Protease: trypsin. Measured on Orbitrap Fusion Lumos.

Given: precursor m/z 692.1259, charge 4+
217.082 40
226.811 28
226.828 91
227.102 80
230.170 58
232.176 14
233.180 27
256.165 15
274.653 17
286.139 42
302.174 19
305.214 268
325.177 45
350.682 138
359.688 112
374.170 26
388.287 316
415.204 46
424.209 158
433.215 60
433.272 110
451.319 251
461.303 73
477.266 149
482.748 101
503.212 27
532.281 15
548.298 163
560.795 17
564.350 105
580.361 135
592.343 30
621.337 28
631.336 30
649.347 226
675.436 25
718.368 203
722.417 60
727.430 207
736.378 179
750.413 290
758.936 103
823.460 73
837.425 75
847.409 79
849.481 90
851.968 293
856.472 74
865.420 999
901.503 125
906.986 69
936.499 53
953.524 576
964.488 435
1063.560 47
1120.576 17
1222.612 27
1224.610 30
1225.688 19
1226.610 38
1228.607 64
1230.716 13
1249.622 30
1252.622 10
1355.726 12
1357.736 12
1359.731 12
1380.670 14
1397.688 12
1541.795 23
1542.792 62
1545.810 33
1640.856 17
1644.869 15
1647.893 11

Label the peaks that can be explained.
451.319 y_1+ +K[+304.2071]
580.361 y_2+ +E
727.430 y_3+ +F
856.472 y_4+ +E
953.524 y_5+ +P
477.266 y_5++
758.936 y_7++ +MK[+304.2071]
823.460 y_8++ +E
851.968 y_9++ +G
901.503 y_10++ +V
433.272 b_1+ +[+304.2071]-Q
548.298 b_2+ +D
649.347 b_3+ +T
736.378 b_4+ +S
865.420 b_5+ +E
964.488 b_6+ +V
1063.560 b_7+ +V
1120.576 b_8+ +G
1249.622 b_9+ +E
1380.670 b_10+ +M
906.986 b_11++ +K[+304.2071]
936.499 y_5-NH3+
631.336 b_3-H2O+
718.368 b_4-H2O+
847.409 b_5-H2O+
837.425 a_5+
217.082 internal DT
227.102 internal PE
256.165 internal VVG
286.139 internal VGE
374.170 internal PEF
503.212 internal PEFE
564.350 internal MK[+304.2071]
750.413 internal GEMK[+304.2071]
305.214 tag ion

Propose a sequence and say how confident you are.
1. [+304.2071]-QDTSEVVGEMK[+304.2071]PEFEK[+304.2071] | secure

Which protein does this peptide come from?
ATP-dependent zinc metalloprotease FtsH 1 (ftsH1, Q6MLS7), residues 57 to 72.